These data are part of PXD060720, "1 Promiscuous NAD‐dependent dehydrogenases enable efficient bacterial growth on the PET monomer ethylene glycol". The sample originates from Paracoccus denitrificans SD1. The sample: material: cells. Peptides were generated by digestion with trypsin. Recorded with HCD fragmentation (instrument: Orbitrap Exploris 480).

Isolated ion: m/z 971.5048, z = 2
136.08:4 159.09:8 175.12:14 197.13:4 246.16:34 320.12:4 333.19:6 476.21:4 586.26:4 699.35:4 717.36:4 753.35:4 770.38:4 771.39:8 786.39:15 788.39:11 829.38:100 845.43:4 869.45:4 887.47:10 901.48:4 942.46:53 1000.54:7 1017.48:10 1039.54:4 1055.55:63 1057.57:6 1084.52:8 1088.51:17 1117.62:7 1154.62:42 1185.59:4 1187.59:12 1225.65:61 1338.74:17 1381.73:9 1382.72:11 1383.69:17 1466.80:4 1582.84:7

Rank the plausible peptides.
GVGFDQLAVILPGENADAR
How sure: 99%

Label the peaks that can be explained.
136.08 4 ?
159.09 8 ?
175.12 14 y(1)
197.13 4 ?
246.16 34 y(2)
320.12 4 internal GFD
333.19 6 ?
476.21 4 b(5)
586.26 4 b(6)-H2O
699.35 4 b(7)-H2O
717.36 4 b(7)
753.35 4 ?
770.38 4 b(8)-H2O
771.39 8 ?
786.39 15 ?
788.39 11 b(8)
829.38 100 y(8)
845.43 4 ?
869.45 4 b(9)-H2O
887.47 10 b(9)
901.48 4 ?
942.46 53 y(9)
1000.54 7 b(10)
1017.48 10 ?
1039.54 4 ?
1055.55 63 y(10)
1057.57 6 ?
1084.52 8 ?
1088.51 17 ?
1117.62 7 ?
1154.62 42 y(11)
1185.59 4 ?
1187.59 12 ?
1225.65 61 y(12)
1338.74 17 y(13)
1381.73 9 ?
1382.72 11 ?
1383.69 17 ?
1466.80 4 y(14)
1582.84 7 ?

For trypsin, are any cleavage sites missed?
Missed cleavages: none.